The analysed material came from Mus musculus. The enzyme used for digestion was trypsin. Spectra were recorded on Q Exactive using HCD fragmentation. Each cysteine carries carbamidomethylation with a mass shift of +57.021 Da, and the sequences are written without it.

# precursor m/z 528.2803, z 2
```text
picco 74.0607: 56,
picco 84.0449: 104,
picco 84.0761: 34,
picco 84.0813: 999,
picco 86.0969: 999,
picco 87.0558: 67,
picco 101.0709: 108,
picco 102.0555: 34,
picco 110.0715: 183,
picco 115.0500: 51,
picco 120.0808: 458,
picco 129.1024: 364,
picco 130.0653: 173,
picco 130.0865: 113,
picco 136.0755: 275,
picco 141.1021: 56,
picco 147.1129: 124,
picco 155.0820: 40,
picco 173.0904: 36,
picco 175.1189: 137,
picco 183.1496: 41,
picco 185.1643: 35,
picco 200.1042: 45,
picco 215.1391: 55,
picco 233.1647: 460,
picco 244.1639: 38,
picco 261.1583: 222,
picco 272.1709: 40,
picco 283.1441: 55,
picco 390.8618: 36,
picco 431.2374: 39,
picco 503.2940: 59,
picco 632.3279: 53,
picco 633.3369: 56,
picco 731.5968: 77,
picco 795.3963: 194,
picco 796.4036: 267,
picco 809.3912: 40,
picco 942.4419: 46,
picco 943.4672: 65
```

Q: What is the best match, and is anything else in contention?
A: LFYEK[+114.0429]NK - 99%

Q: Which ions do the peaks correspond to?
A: 84.0449 is Imm-E-H2O | 84.0813 is Imm-K-NH3 | 86.0969 is Imm-L/I | 87.0558 is Imm-N | 102.0555 is Imm-E | 120.0808 is Imm-F | 129.1024 is y1-H2O | 130.0865 is y1-NH3 | 136.0755 is Imm-Y | 147.1129 is y1 | 233.1647 is a2 | 261.1583 is b2 | 503.2940 is y3 | 632.3279 is y4 | 795.3963 is b5

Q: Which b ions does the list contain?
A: b2 and b5.

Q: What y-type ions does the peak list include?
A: y1, y3 and y4.